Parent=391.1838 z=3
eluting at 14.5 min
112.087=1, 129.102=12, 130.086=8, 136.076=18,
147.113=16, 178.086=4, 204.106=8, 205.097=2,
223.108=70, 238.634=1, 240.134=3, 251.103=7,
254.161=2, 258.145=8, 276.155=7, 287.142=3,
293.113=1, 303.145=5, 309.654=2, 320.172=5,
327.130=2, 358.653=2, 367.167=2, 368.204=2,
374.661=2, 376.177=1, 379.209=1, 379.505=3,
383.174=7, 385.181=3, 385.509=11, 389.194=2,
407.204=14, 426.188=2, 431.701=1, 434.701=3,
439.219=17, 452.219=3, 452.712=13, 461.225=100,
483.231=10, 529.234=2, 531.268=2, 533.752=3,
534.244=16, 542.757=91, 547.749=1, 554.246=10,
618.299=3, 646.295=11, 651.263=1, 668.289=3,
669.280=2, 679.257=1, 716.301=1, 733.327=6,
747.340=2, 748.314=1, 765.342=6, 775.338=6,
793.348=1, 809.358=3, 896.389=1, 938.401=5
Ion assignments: 112.087 (imm R-NH3), 129.102 (y1-H2O), 130.086 (y1-NH3), 136.076 (imm Y), 147.113 (y1), 204.106 (b3 2+), 223.108 (a2), 251.103 (b2), 254.161 (int. RP), 258.145 (y2-H2O), 276.155 (y2), 293.113 (int. YE), 309.654 (b5 2+), 320.172 (int. YR), 327.130 (int. PND), 358.653 (b6-NH3 2+), 367.167 (b6 2+), 368.204 (int. RPN), 374.661 (y6-NH3 2+), 379.209 (a3), 383.174 (y6 2+), 385.181 (prec-H2O 3+), 385.509 (prec-NH3 3+), 389.194 (b3-H2O), 407.204 (b3), 439.219 (y3), 452.219 (y7-H2O 2+), 452.712 (y7-NH3 2+), 461.225 (y7 2+), 483.231 (int. RPND), 531.268 (int. YRPN), 533.752 (y8-H2O 2+), 534.244 (y8-NH3 2+), 542.757 (y8 2+), 554.246 (y4), 618.299 (b5), 651.263 (y5-NH3), 668.289 (y5), 716.301 (b6-NH3), 733.327 (b6), 748.314 (y6-NH3), 765.342 (y6), 896.389 (b7)
Leading candidate: SYRPNDYEK 99%
Modified residues: none
Formula: C51H74N14O18
Monoisotopic mass: 1170.5306 Da
Explained intensity: 89%
Stretches of unproven order: none

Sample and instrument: MS2 fragmentation method: HCD. These are synthetic peptides, not a digest.